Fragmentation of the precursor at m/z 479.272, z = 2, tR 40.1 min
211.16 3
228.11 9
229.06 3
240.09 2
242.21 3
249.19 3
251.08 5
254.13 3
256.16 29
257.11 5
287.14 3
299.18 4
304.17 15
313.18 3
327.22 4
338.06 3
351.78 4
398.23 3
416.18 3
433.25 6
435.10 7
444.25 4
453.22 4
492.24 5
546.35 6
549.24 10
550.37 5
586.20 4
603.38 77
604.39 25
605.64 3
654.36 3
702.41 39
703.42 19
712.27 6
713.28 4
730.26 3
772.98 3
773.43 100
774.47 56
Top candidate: AIAVGLEER, probability 99%
Mods: none
Formula: C41H72N12O14
Explained intensity: 80%
Bond coverage: 6 of 8
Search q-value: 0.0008
Order not fixed by the main ion series: A1-I2, E8-R9
Marked peaks: y7 = 773.43, y5 = 603.38, y7 M+1 = 774.47, y6 = 702.41, b3 = 256.16, y5 M+1 = 604.39, y6 M+1 = 703.42, y2 = 304.17, a3 = 228.11, y3 = 433.25, y4 = 546.35, a4 = 327.22, y6++ = 351.78, y3-NH3 = 416.18, y2-NH3 = 287.14, b7 = 654.36

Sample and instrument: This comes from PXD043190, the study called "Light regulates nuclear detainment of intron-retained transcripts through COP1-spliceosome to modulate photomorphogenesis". The biological source of the sample is Arabidopsis thaliana. Sample details: genotype: DCS5 overexpression (YFP tag); treatment: immunoprecipitation bait DCS5 (YFP tag). The peptides come from proteins digested with trypsin. Acquired on Orbitrap Fusion with HCD. Expect fragment mass errors of up to 0.5 m/z.